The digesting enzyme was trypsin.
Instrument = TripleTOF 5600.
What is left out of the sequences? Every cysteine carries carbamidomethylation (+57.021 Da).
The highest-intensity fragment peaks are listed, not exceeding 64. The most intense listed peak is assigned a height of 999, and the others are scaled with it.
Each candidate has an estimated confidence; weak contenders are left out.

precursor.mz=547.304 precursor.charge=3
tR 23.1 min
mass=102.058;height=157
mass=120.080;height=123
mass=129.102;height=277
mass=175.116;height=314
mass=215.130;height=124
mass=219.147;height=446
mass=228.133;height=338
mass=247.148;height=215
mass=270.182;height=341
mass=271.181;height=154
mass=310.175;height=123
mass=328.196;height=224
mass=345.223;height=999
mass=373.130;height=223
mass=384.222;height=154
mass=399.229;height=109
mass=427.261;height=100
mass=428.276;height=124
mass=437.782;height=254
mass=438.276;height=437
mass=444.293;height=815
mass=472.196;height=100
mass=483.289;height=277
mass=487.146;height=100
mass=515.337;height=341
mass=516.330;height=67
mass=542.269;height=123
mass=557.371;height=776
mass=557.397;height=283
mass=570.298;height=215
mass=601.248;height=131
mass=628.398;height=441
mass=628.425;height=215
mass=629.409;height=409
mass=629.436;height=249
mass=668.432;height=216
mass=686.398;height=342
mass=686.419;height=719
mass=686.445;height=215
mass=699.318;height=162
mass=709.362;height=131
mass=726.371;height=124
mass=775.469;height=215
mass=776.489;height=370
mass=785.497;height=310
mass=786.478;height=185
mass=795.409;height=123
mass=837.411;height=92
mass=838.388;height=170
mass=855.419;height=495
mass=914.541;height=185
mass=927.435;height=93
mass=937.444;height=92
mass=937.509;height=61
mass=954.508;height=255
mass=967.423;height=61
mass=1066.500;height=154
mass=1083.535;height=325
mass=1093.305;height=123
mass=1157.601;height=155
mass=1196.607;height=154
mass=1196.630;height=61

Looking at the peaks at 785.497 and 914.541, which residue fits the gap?
The spacing of 129.044 matches glutamate (E), whose residue mass is 129.043.

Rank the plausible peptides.
GVINVNEEVEIVGIR
ID confidence: secure, 99%

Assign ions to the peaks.
175.116 y1 | 345.223 y3 | 444.293 y4 | 557.371 y5 | 686.419 y6 | 785.497 y7 | 914.541 y8 | 1157.601 y10 | 270.182 b3 | 384.222 b4 | 483.289 b5 | 726.371 b7 | 855.419 b8 | 954.508 b9 | 1083.535 b10 | 1196.607 b11 | 271.181 y2-NH3 | 328.196 y3-NH3 | 427.261 y4-NH3 | 668.432 y6-H2O | 570.298 y10-H2O++ | 709.362 b7-NH3 | 837.411 b8-H2O | 838.388 b8-NH3 | 937.444 b9-NH3 | 1066.500 b10-NH3 | 129.102 a2 | 228.133 internal-IN | 373.130 internal-NEE | 399.229 internal-EIVG | 472.196 internal-VNEE

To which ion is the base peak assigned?
m/z 345.223, ion y3, the last 3 residues (GIR), charge 1+.

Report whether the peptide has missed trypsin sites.
None present.

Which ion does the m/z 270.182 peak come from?
At m/z 270.182: b3, corresponding to the first 3 residues (GVI), charge 1+.

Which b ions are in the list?
b3, b4, b5, b7, b8, b9, b10 and b11.